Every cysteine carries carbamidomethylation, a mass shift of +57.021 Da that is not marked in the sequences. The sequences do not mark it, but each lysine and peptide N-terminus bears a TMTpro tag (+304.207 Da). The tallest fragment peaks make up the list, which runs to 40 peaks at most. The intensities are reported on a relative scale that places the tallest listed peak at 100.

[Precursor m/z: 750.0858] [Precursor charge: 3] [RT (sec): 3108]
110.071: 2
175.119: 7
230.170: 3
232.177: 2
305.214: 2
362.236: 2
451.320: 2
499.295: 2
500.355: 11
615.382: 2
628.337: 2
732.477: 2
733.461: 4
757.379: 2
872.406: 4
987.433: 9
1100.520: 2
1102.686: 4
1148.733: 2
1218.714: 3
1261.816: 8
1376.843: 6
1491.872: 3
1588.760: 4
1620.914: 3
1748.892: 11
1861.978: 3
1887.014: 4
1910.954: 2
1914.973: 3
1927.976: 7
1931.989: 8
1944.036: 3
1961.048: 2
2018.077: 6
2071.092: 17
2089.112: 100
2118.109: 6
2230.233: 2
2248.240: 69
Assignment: GHEEDDITKDIVLR
Estimated confidence: 0.99
Mods: only the fixed ones; Formula: C85[13C]14H164N22[15N]4O32; Theoretical neutral mass: 2247.2356 Da; Error: -0.0 ppm; Share of listed intensity explained: 48%; Protein: Wolframin ER transmembrane glycoprotein (Wfs1, E9PT53); Position in protein: 845-858
Assigned peaks:
- 175.119: y1+ +R
- 500.355: y4+ +IVL
- 615.382: y5+ +D
- 1148.733: y7+ +TK
- 1261.816: y8+ +I
- 1376.843: y9+ +D
- 1491.872: y10+ +D
- 1620.914: y11+ +E
- 1887.014: y13+ +HE
- 362.236: b1+ +G
- 499.295: b2+ +H
- 628.337: b3+ +E
- 757.379: b4+ +E
- 872.406: b5+ +D
- 987.433: b6+ +D
- 1100.520: b7+ +I
- 1748.892: b10+ +TKD
- 1861.978: b11+ +I
- 1961.048: b12+ +V
- 1944.036: b12-NH3+
- 2248.240: precursor+
- 110.071: imm. H
- 305.214: whole tag

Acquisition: The sample originates from Rattus norvegicus. Recorded for this sample: material: hippocampus; time: aged (70 weeks old at start); tmt mix: ethanol gavage and water gavage rats; fraction: 16. The peptides come from proteins digested with trypsin. Data acquired on Q Exactive HF.